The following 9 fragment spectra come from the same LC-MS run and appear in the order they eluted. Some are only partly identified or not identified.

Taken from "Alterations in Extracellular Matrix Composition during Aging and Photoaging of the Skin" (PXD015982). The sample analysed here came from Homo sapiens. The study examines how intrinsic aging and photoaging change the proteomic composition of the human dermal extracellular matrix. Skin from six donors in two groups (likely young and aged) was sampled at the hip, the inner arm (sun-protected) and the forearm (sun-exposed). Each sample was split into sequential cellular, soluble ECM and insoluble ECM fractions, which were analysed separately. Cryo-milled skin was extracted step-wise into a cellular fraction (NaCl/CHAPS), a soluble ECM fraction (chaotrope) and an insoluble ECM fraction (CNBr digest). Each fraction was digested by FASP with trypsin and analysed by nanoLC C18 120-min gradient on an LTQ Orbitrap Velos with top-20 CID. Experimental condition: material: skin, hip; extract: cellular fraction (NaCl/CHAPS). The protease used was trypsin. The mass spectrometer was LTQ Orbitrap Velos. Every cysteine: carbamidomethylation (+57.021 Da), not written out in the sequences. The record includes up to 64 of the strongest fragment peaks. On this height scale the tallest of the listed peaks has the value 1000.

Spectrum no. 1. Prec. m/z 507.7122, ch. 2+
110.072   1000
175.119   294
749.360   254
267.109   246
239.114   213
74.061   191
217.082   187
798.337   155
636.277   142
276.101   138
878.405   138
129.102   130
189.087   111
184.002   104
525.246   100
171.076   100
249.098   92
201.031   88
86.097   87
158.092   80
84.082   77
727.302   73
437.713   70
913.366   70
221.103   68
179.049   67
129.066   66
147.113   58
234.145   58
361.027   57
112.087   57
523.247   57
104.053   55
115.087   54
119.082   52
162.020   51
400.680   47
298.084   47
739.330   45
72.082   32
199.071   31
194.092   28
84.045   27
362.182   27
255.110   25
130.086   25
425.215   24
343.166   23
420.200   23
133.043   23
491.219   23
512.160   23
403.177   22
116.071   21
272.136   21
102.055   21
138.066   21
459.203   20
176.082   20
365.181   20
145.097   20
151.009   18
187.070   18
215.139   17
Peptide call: TDASDVKPC with a sodium ion in place of a proton (+21.982 Da); the site is not settled
Match confidence: probable
Peak annotations:
| m/z | ion |
|---|---|
| 74.06 | a1 |
| 217.08 | b2 |
| 798.34 | y7 |
| 276.10 | y2 |
| 189.09 | a2 |
| 84.08 | imm(K-NH3) |
| 727.30 | y6 |
| 913.37 | y8 |
| 179.05 | y1 |
| 739.33 | b7 |
| 72.08 | imm(V) |
| 199.07 | b2-H2O |
| 133.04 | imm(C(cam)) |
| 512.16 | b5 |
| 365.18 | internal D(na)VK |

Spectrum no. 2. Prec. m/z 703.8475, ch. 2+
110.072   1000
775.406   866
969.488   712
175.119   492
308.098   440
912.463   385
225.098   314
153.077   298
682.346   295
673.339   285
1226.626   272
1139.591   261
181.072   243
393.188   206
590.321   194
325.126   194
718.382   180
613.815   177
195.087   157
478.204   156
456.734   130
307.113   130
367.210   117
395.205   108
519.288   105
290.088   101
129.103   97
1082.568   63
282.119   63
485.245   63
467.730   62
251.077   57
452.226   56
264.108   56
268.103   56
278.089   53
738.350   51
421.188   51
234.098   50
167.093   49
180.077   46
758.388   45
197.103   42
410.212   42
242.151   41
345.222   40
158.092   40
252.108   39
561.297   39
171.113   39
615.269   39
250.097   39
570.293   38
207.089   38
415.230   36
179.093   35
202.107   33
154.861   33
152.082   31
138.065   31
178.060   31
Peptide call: (carb)-HSGIGHGQASSAVR
Match confidence: probable
Calculated monoisotopic mass: 1405.6811 Da
Error: -0.4 ppm
Peak annotations:
| m/z | ion |
|---|---|
| 110.07 | imm(H) |
| 775.41 | y8 |
| 969.49 | y10 |
| 175.12 | y1 |
| 912.46 | y9 |
| 153.08 | a1 |
| 1226.63 | y13 |
| 1139.59 | y12 |
| 181.07 | b1 |
| 590.32 | y6 |
| 325.13 | b3 |
| 718.38 | y7 |
| 613.82 | y13^2 |
| 195.09 | internal GH |
| 456.73 | y9^2 |
| 307.11 | b3-H2O |
| 519.29 | y5 |
| 1082.57 | y11 |
| 485.25 | y10^2 |
| 268.10 | b2 |
| 167.09 | internal GH-CO |
| 758.39 | y8-NH3 |
| 345.22 | y3 |
| 158.09 | y1-NH3 |
| 252.11 | internal GHG |
| 561.30 | y12-H2O^2 |
| 171.11 | internal GI |
| 250.10 | b2-H2O |
| 570.29 | y12^2 |
| 415.23 | y4-NH3 |

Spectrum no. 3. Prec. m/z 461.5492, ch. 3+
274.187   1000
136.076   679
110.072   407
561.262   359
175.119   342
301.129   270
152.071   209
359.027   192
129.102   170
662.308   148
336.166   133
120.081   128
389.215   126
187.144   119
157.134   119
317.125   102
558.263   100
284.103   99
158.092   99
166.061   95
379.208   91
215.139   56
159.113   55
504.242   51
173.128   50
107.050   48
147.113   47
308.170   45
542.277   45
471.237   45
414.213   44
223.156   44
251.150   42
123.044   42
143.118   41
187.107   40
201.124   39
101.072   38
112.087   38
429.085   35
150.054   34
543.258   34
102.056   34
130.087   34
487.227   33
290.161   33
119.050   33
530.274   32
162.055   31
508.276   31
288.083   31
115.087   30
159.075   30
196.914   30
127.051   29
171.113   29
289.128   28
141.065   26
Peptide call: no confident match

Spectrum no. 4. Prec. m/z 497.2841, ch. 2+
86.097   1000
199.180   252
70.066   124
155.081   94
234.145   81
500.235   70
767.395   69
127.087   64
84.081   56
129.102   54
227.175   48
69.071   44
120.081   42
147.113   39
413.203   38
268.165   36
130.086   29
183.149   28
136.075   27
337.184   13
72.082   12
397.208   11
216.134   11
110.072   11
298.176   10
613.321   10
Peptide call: no reliable match

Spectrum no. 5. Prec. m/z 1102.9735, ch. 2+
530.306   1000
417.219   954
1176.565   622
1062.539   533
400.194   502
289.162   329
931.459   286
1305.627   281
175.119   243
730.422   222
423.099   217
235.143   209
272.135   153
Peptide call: VYCDM(ox)NTENGGW(diox)TVIQNR
Match confidence: possible
Peak annotations:
| m/z | ion |
|---|---|
| 530.31 | y4 |
| 417.22 | y3 |
| 1176.57 | y10 |
| 1062.54 | y9 |
| 400.19 | y3-NH3 |
| 289.16 | y2 |
| 931.46 | y7-NH3 |
| 1305.63 | y11 |
| 175.12 | y1 |
| 730.42 | y6 |
| 423.10 | internal CDM(ox) |
| 235.14 | a2 |
| 272.14 | y2-NH3 |

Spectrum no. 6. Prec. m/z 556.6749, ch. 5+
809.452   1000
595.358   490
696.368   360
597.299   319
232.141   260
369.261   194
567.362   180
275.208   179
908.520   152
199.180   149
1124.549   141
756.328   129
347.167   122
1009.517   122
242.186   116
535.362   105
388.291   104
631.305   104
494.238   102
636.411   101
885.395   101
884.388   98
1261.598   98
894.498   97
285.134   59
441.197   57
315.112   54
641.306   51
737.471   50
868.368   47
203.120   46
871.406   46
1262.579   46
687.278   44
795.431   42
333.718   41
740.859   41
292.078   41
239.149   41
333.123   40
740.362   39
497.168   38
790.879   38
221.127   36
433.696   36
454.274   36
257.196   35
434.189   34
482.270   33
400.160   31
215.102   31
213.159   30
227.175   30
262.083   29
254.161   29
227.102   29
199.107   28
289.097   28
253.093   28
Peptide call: LVRPEVDVMCTAFHDN(deam)EETFLKK
Match confidence: confident
Calculated monoisotopic mass: 2778.3357 Da
Error: +0.9 ppm
Peak annotations:
| m/z | ion |
|---|---|
| 809.45 | b7 |
| 595.36 | b5 |
| 369.26 | b3 |
| 567.36 | a5 |
| 275.21 | y2 |
| 908.52 | b8 |
| 1124.55 | y9 |
| 1009.52 | y8 |
| 242.19 | internal LK |
| 535.36 | y4 |
| 388.29 | y3 |
| 631.31 | y10^2 |
| 636.41 | y5 |
| 1261.60 | y10 |
| 894.50 | y7 |
| 285.13 | internal FH |
| 441.20 | internal PEVD |
| 315.11 | internal CTA-H2O |
| 740.86 | y12^2 13C |
| 292.08 | internal MC |
| 333.12 | internal CTA |
| 740.36 | y12^2 |
| 790.88 | y13^2 |
| 257.20 | y2-H2O |
| 482.27 | internal VRPE |
| 400.16 | internal FHD |
| 215.10 | internal VD |
| 213.16 | b2 |
| 262.08 | internal CT |
| 254.16 | internal RP |
| 227.10 | internal PE |
| 199.11 | internal PE-CO |
| 253.09 | internal HD |

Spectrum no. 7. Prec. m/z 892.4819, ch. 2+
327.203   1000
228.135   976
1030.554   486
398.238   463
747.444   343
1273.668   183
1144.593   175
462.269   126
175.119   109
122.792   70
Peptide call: (carb)-AIVAIENPADVSVISSR
Match confidence: probable
Calculated monoisotopic mass: 1782.9476 Da
Error: +0.9 ppm
Peak annotations:
| m/z | ion |
|---|---|
| 327.20 | b3 |
| 228.14 | b2 |
| 1030.55 | y10 |
| 398.24 | b4 |
| 747.44 | y7 |
| 1144.59 | y11 |
| 462.27 | y4 |
| 175.12 | y1 |

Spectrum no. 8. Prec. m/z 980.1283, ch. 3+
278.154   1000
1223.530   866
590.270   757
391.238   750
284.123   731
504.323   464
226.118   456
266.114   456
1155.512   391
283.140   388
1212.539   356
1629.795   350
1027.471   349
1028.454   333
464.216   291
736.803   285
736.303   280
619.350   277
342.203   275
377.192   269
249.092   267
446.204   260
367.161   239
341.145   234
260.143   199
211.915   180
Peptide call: GPEGPQGPP(ox)GHQGPPGPDECEILDIIMK
Match confidence: unlikely
Peak annotations:
| m/z | ion |
|---|---|
| 278.15 | y2 |
| 590.27 | internal PP(ox)GHQG |
| 391.24 | y3 |
| 284.12 | b3 |
| 504.32 | y4 |
| 226.12 | internal PQ |
| 266.11 | b3-H2O |
| 1155.51 | b12 |
| 283.14 | internal GPQ |
| 1212.54 | b13 |
| 1629.80 | y14 |
| 1027.47 | b11 |
| 464.22 | internal PPGPD |
| 619.35 | y5 |
| 342.20 | internal ILD |
| 367.16 | internal PGPD |
| 341.15 | b4 |
| 260.14 | y2-H2O |

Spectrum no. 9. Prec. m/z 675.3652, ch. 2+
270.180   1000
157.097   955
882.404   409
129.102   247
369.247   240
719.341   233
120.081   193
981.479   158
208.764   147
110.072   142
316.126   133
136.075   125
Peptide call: (carb)-LLVHQRM(ox)HTR
Match confidence: unlikely
Peak annotations:
| m/z | ion |
|---|---|
| 270.18 | b2 |
| 157.10 | b1 |
| 129.10 | a1 |
| 369.25 | b3 |
| 981.48 | y7 |
| 110.07 | imm(H) |